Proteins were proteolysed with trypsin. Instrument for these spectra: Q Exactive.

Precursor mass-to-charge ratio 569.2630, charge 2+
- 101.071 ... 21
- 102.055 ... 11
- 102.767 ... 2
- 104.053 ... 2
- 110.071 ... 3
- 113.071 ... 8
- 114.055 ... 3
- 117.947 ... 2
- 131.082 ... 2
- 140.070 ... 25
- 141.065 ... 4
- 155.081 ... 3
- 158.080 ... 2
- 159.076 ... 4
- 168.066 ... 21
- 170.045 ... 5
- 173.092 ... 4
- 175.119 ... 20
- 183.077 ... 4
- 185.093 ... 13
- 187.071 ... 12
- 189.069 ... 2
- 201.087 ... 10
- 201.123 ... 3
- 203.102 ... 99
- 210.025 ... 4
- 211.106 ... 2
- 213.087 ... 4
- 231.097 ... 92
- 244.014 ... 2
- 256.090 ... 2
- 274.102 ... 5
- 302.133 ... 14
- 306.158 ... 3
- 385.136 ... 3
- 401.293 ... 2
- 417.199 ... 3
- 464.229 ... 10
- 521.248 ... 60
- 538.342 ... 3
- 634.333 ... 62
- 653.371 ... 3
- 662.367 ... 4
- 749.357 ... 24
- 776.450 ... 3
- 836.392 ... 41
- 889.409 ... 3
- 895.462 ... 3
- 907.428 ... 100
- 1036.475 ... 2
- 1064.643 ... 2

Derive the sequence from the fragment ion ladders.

The precursor's neutral mass is 1136.511 Da, given m/z 569.2630 and charge 2+.

With water plus a proton (19.018) as the starting point, the y ladder from the C-terminus reads:
y1 175.119: +156.101 = R
y2 306.158: +131.039 = M
y4 464.229: +158.071 = a gap that could be A + S, or G + T
y5 521.248: +57.019 = G
y6 634.333: +113.085 = L/I
y7 749.357: +115.024 = D
y8 836.392: +87.035 = S
y9 907.428: +71.036 = A
y10 1036.475: +129.047 = E
Interval from the last y ion to the full peptide (MH+): 101.04 = T

b-ion ladder, read starting at the N-terminus, from a single proton (1.007):
b2 231.097: +230.090 = a gap that could be E + T, or M + V
b3 302.133: +71.036 = A

That gives TEASDLG{158.071}MR; these steps do not settle the rest. Any L could be I.

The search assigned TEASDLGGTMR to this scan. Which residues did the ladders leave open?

GT weighs 158.069, for the gap of 158.071.
Its calculated mass is 1136.513 Da, and the precursor gives 1136.511.

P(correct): 99%
Fragment assignments: 102.055 (Imm-E), 104.053 (Imm-M), 131.082 (int AS-CO), 141.065 (int AS-H2O), 159.076 (int AS), 173.092 (int EA-CO), 175.119 (y1), 183.077 (int EA-H2O), 201.087 (int EA), 203.102 (a2), 213.087 (b2-H2O), 231.097 (b2), 256.090 (int ASD-H2O), 274.102 (int ASD), 302.133 (b3), 306.158 (y2), 464.229 (y4), 521.248 (y5), 634.333 (y6), 749.357 (y7), 836.392 (y8), 907.428 (y9), 1036.475 (y10)